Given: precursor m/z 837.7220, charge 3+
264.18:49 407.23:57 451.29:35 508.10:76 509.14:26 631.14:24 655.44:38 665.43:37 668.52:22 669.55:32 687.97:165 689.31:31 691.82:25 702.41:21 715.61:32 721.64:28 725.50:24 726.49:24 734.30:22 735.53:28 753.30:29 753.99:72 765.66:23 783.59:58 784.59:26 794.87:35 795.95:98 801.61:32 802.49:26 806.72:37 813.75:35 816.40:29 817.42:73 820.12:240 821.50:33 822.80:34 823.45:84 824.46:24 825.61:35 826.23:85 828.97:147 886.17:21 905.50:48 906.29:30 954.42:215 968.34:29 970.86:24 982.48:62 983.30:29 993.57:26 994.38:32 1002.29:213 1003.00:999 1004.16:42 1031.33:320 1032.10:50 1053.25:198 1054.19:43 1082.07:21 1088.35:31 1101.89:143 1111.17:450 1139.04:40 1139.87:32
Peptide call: SFD[Carbamidomethyl]TPPPPMDEKHNYYTSISK (doubtful); or [Carbamidomethyl]-SFDTPPPPMDEKHNYYTSISK (doubtful)
Measured neutral mass: 2510.144 Da
Annotation under the best match: y15 2+ at 905.50 | y16 2+ at 954.42 | y17 2+ at 1002.29 | y18 2+ at 1053.25 | y19 2+ at 1139.04 | b3 at 407.23 | b4 at 508.10 | b14 2+ at 826.23 | b4 M+1 at 509.14

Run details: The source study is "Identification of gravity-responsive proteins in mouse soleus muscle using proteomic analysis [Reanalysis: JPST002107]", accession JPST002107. The sample derives from Mus musculus. Sample details: strain: C57BL/6J; material: soleus muscle; treatment: hypergravity. Digestion: trypsin. Instrument | LTQ Orbitrap Elite. Fragment masses are of low resolution, good to about 0.5 m/z.